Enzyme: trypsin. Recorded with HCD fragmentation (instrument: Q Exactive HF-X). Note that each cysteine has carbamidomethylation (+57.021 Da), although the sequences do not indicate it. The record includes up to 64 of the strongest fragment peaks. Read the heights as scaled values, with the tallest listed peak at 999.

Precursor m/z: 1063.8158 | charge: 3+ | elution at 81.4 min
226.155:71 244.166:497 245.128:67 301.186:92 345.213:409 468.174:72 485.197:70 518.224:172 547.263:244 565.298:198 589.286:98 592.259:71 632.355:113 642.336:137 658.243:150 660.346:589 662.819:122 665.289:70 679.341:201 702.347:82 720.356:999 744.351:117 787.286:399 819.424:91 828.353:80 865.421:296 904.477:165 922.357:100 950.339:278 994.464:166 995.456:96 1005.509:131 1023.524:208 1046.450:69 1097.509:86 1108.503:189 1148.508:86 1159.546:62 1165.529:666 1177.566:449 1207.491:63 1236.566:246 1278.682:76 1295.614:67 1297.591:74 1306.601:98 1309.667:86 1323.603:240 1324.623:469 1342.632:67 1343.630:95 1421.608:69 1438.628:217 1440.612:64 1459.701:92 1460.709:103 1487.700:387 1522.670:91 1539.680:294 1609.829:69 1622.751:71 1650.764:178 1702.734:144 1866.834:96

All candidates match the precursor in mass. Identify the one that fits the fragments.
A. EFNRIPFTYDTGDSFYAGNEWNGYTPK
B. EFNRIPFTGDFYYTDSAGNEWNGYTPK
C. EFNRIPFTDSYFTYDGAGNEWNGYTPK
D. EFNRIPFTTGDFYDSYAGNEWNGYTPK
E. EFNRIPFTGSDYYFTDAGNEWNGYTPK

B fits best. Matching b and y ions: 13 for A, 25 for B, 13 for C, 13 for D and 13 for E.

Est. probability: 99%
Annotated peaks: y2-H2O 226.155 | y2 244.166 | internal PF 245.128 | y3 345.213 | internal PFTGD 518.224 | b4 547.263 | y5 565.298 | b10 2+ 589.286 | a5 632.355 | b5-H2O 642.336 | b5 660.346 | b11 2+ 662.819 | internal PFTGDF 665.289 | y6 679.341 | b12 2+ 744.351 | y7 865.421 | b7 904.477 | y8 994.464 | b8 1005.509 | y9 1108.503 | y10-NH3 1148.508 | b10-H2O 1159.546 | y10 1165.529 | b10 1177.566 | y11 1236.566 | y12 1323.603 | b11 1324.623 | y13-NH3 1421.608 | y13 1438.628 | a12 1459.701 | a12 M+1 1460.709 | b12 1487.700 | y14 1539.680 | b13 1650.764 | y15 1702.734 | b15 1866.834